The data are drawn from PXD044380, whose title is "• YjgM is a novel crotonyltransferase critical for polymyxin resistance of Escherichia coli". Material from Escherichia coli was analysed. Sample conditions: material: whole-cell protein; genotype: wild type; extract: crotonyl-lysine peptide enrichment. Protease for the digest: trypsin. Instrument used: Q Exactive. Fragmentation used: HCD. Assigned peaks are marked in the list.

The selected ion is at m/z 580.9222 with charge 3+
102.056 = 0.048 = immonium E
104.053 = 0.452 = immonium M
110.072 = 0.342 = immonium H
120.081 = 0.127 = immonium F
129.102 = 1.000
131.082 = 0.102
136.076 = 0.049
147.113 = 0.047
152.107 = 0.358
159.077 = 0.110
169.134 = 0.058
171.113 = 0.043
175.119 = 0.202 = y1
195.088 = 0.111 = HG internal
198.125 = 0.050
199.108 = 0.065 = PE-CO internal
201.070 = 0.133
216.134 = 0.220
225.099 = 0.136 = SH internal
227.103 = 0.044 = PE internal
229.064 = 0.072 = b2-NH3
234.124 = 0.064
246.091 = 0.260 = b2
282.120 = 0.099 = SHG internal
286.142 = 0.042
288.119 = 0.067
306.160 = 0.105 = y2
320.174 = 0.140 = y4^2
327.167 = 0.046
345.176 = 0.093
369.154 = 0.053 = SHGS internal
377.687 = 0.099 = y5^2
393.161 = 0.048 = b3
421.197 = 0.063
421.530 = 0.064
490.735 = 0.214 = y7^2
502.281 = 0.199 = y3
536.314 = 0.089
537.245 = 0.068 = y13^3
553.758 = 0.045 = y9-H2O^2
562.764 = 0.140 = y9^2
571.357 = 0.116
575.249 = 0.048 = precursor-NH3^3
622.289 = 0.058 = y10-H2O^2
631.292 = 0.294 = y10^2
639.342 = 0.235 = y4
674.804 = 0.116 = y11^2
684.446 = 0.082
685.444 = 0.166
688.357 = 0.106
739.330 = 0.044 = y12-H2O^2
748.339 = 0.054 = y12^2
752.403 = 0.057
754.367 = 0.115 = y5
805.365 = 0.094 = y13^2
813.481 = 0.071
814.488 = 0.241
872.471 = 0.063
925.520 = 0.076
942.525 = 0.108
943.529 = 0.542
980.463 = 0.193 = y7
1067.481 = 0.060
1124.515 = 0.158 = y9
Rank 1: MNFSHGSPEDHK(cr)MR
How sure: 99%
Modifications: crotonylation on K12; Formula: C73H109N23O23S2; Share of listed intensity explained: 51%; Backbone bonds with an ion: 11 of 13; From protein: Pyruvate kinase II (pykA, P21599); Location: 37-50; Protein's organism: Escherichia coli